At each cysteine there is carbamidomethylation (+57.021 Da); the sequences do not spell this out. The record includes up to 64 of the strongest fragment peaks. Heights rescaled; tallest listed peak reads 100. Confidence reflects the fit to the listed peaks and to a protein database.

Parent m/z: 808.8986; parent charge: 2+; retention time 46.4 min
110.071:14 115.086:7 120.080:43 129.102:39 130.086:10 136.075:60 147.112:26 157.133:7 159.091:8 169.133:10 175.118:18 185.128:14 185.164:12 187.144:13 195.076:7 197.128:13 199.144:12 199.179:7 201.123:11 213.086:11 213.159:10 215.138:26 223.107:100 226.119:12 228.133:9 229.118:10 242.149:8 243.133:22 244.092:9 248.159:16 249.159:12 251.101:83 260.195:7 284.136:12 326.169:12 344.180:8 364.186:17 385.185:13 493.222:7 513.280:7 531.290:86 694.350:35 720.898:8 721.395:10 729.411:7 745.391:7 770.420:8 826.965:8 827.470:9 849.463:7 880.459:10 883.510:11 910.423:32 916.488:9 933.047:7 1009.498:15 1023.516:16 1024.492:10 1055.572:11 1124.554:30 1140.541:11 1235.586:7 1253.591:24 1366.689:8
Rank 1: SYIETLTDYPWTK [confident]
Elemental formula: C76H109N15O24
Calculated mass: 1615.7770 Da
Mass error: +3.5 ppm
Bond coverage: 9 of 12
Ion assignments:
| m/z | ion |
|---|---|
| 129.102 | y1-H2O |
| 130.086 | y1-NH3 |
| 136.075 | imm. Y |
| 147.112 | y1 |
| 159.091 | imm. W |
| 187.144 | int(TL-CO) |
| 197.128 | int(TL-H2O) |
| 215.138 | int(TL) |
| 223.107 | a2 |
| 243.133 | int(IE) |
| 248.159 | y2 |
| 251.101 | b2 |
| 284.136 | int(PW) |
| 326.169 | int(IET-H2O) |
| 344.180 | int(IET) |
| 364.186 | b3 |
| 385.185 | int(PWT) |
| 493.222 | b4 |
| 513.280 | y4-H2O |
| 531.290 | y4 |
| 694.350 | y5 |
| 910.423 | y7 |
| 1023.516 | y8 |
| 1124.554 | y9 |
| 1235.586 | y10-H2O |
| 1253.591 | y10 |
| 1366.689 | y11 |

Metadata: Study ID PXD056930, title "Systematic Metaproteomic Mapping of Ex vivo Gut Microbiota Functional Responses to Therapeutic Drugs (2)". Conditions of this sample: organism: human gut metagenome; material: feces (ex vivo cultured gut microbiota). Protease: trypsin. Acquisition details: instrument Orbitrap Exploris 480, fragmentation HCD.